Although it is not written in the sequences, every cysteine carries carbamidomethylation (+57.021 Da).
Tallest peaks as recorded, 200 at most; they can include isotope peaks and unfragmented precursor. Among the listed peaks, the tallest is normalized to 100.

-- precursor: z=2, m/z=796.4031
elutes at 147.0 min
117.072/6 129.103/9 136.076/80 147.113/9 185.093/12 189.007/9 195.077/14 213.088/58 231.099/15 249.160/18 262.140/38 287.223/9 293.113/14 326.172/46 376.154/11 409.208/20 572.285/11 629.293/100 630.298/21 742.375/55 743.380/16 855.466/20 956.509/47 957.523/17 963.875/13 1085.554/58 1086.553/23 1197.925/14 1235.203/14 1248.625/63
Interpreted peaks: y1 +K at 147.113; y2 +D at 262.140; y3 +F at 409.208; y5 +GY at 629.293; y6 +I at 742.375; y7 +I at 855.466; y8 +T at 956.509; y9 +E at 1085.554; y10 +Y at 1248.625; b2 +ET at 231.099; y1-H2O at 129.103; b2-H2O at 213.088; b3-H2O at 326.172; int(YE) at 293.113; imm. Y at 136.076; y5 isotope at 630.298; y6 isotope at 743.380; y9 isotope at 1086.553
Possible identities:
  ETLYETIIGYFDK 99%
Mods: none
Chemical formula: C75H110N14O24
Matched intensity: 82%
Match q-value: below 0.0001
From protein: Dedicator of cytokinesis protein 2 (Dock2, Q8C3J5)
Location: 1277-1289

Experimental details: Sample species: Mus musculus. Digestion of the proteins employed trypsin. Peptides were fragmented with HCD and the spectra were recorded on Q Exactive.